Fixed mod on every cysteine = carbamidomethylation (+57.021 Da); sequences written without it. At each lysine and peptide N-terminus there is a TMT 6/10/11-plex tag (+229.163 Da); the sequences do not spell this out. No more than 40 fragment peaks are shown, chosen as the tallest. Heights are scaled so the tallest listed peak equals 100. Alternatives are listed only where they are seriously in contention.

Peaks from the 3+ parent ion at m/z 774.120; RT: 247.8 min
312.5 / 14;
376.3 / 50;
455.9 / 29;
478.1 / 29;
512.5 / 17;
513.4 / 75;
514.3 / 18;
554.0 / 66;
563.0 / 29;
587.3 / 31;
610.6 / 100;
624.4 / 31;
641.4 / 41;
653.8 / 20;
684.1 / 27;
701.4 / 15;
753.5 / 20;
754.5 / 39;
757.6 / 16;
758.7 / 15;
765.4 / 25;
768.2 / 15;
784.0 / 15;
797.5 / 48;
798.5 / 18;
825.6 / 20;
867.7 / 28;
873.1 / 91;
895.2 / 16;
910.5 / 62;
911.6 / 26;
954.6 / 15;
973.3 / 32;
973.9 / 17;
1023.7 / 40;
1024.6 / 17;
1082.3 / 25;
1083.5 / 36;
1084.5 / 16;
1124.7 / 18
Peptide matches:
- DLEPLILTIEEAIQHK (99%)
Modified residues: only the fixed ones | Calculated monoisotopic mass: 2319.3455 Da | Protein: Aldehyde oxidase 1 (Aox1, Q9Z0U5) | Protein positions: 694-709
Explained peaks: 376.3 y1 +K; 513.4 y2 +H; 641.4 y3 +Q; 754.5 y4 +I; 825.6 y5 +A; 954.6 y6 +E; 1083.5 y7 +E; 867.7 y13++; 587.3 b3 +DLE; 797.5 b5 +PL; 910.5 b6 +I; 455.9 b6++; 1023.7 b7 +L; 512.5 b7++; 1124.7 b8 +T; 563.0 b8++; 684.1 b10++ +IE; 784.0 b12++ +EA; 973.3 b15++ +IQH; 624.4 y3-NH3; 753.5 y11-H2O++; 554.0 b8-H2O++; 610.6 b9-H2O++; 768.2 parent-H2O+++; 514.3 y2 isotope; 798.5 b5 isotope; 911.6 b6 isotope; 1024.6 b7 isotope; 1084.5 y7 isotope

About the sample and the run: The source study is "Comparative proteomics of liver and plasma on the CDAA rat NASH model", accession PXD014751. This one is from Rattus norvegicus. Sample conditions: strain: Han Wistar (RjHan:WI); time: 12 weeks on diet; diet: CDAA and CSAA animals mixed in one TMT plex. Proteolysis: trypsin. Tandem mass spectra were obtained on Orbitrap Fusion Lumos by means of CID fragmentation. Fragment m/z values are accurate only to about 0.5.